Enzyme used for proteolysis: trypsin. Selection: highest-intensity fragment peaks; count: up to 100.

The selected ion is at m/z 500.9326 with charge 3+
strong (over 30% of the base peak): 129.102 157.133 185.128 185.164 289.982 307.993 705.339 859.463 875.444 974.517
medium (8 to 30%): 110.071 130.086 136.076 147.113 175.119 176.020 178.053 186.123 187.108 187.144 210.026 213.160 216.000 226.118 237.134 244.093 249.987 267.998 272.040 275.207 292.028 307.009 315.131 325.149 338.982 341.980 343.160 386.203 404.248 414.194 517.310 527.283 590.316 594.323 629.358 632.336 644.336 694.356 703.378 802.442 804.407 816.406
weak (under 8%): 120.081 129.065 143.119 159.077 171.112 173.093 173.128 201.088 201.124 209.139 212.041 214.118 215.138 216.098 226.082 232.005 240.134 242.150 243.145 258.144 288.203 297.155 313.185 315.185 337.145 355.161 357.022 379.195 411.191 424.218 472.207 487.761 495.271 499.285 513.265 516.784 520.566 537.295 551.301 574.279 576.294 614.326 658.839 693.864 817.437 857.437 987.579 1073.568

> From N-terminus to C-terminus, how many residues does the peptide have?
14 amino acid residues.

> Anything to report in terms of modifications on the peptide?
No modifications to list.

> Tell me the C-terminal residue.
K, lysine.

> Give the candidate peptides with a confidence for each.
IAENVVAVDGEKEK (prob. 0.90)

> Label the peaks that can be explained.
129.102 [y1-H2O]; 130.086 [y1-NH3]; 147.113 [y1]; 157.133 [a2]; 185.128 [b2]; 258.144 [y2-H2O]; 313.185 [internal NVV]; 315.131 [internal AEN]; 325.149 [internal ENV-H2O]; 343.160 [internal ENV]; 404.248 [y3]; 411.191 [b4-NH3]; 487.761 [y9++]; 499.285 [a5]; 527.283 [b5]; 537.295 [y10++]; 590.316 [y5]; 594.323 [y11++]; 658.839 [y12++]; 694.356 [y13++]; 705.339 [y6]; 804.407 [y7]; 857.437 [y8-H2O]; 875.444 [y8]; 974.517 [y9]; 1073.568 [y10]

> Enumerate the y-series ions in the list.
y1, y3, y5, y6, y7, y8, y9, y10, y11, y12 and y13.

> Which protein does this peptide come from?
Protein LIKE EARLY STARVATION, chloroplastic (LESV, Q5EAH9), residues 85 to 98; it is shared, with other genes numbering 3.